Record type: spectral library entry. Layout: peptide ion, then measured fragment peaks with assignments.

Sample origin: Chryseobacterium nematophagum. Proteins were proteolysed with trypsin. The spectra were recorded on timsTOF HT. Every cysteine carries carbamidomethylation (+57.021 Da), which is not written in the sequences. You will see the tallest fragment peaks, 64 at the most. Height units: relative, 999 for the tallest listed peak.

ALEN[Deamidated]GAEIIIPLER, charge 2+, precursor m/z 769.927
    327.1263  67
    373.1293  88
    373.1365  57 internal EN[Deamidated]GA
    428.2131  77
    484.1602  80
    484.1703  82
    486.2190  197 b5
    502.2315  59
    502.2401  70
    514.2976  999 y4
    522.3109  123
    529.2621  100 a6
    539.2472  76 b6-H2O
    557.2542  125 b6
    572.2675  131
    591.3145  109
    597.2562  138
    605.3000  77
    615.2619  122
    615.3485  369
    627.3840  582 y5
    668.2904  91 b7-H2O
    670.3307  61
    678.8765  65
    686.3002  282 b7
    700.3274  68
    710.3321  56
    727.3591  71
    728.3412  81
    728.4299  201
    740.4666  884 y6
    760.9226  105 precursor-H2O^2
    761.3494  67
    761.3687  81
    762.4084  92
    782.4244  103
    799.3851  314 b8
    813.4079  105
    834.4886  75
    841.5167  300
    853.5491  550 y7
    894.4546  57 b9-H2O
    912.4703  251 b9
    926.4982  61
    950.5668  240
    953.5226  68
    963.5277  67
    969.5675  72
    982.5920  358 y8
    1025.5397  73
    1025.5554  107 b10
    1039.6150  116
    1053.6350  218 y9
    1110.6536  84 y10
    1168.6508  149
    1168.6638  175
    1225.6792  389 y11
    1274.6396  56
    1354.7196  571 y12
    1466.8068  65
    1467.8252  108 y13
    1538.6318  76
    1538.7550  170
    1538.8513  264 precursor
Est. probability: 98%

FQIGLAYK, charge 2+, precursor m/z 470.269
    276.1287  40
    276.1366  41 b2
    284.1946  35 internal IGL
    299.1701  19 internal QIG
    299.1756  19
    310.1800  48 y2
    325.1856  22
    327.2360  30
    355.2366  24 internal IGLA
    367.2392  32
    368.2325  26
    381.2102  163 y3
    381.2301  19
    387.7239  26
    387.7317  32
    388.2327  38
    403.2270  26
    405.2117  34 internal GLAY
    408.2299  20
    413.2652  21
    413.7360  20
    416.2744  20
    429.7231  18
    438.2410  21
    438.2660  29
    446.2420  23 b4
    466.2596  48
    467.2728  24
    475.2808  19
    490.2982  31
    490.3127  35
    494.2978  28 y4
    514.3255  20
    517.2823  29
    518.2972  54
    522.7748  21
    528.2749  23
    529.3475  24
    531.3281  25
    532.2938  24
    551.3179  450 y5
    551.3360  52
    612.3351  26
    630.3576  25 b6
    646.4070  30
    664.4034  999 y6
    665.3918  40
    679.3511  29
    706.3124  20
    774.4495  30
    774.4640  18
    775.4362  408 y7-NH3
    776.4542  58
    783.4442  21
    792.4667  190 y7
    792.4881  29
    793.3653  20
    793.4557  27
    796.3709  38
    797.3533  22
    825.4644  34
    826.3582  19
    840.4944  31
    939.4911  64
Est. probability: 99%

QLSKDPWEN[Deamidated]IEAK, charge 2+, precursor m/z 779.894
    326.1704  24
    329.1826  13 b3
    395.1924  17
    398.2385  19
    458.2062  35
    458.2120  22
    460.2802  14 y4
    486.2029  68
    537.2640  25
    554.2913  34 b5-H2O
    555.2803  27 b5-NH3
    572.3068  35 b5
    596.3148  29
    617.7736  19
    658.3159  26
    673.8145  14
    691.3193  20
    698.2787  15
    747.3643  24
    750.8504  31
    770.3442  45
    781.7149  13
    861.4289  29
    928.4800  14
    976.4504  20
    976.4621  14
    987.4812  91 y8
    1072.4980  104
    1073.4958  132
    1082.4795  13 b9-NH3
    1099.5042  18 b9
    1102.5079  38 y9
    1134.5226  30
    1191.6149  30
    1230.6051  18 y10
    1232.5397  30
    1234.5123  15
    1271.5787  20
    1276.6632  15
    1281.5758  15
    1317.6281  25 y11
    1345.6315  12
    1393.6835  15
    1394.6490  123 b12-H2O
    1412.6619  614 b12
    1414.6637  102
    1430.7242  17 y12
    1448.6799  16
    1448.7732  14
    1482.6844  19
    1498.7422  19
    1500.6981  44
    1515.7183  16
    1522.7308  17
    1524.6608  12
    1540.6934  64
    1540.7595  631
    1542.8263  16
    1558.5005  16
    1558.7748  999 precursor
    1560.6525  39
    1560.6968  156
    1560.8177  73
    1561.7341  64
Est. probability: 90%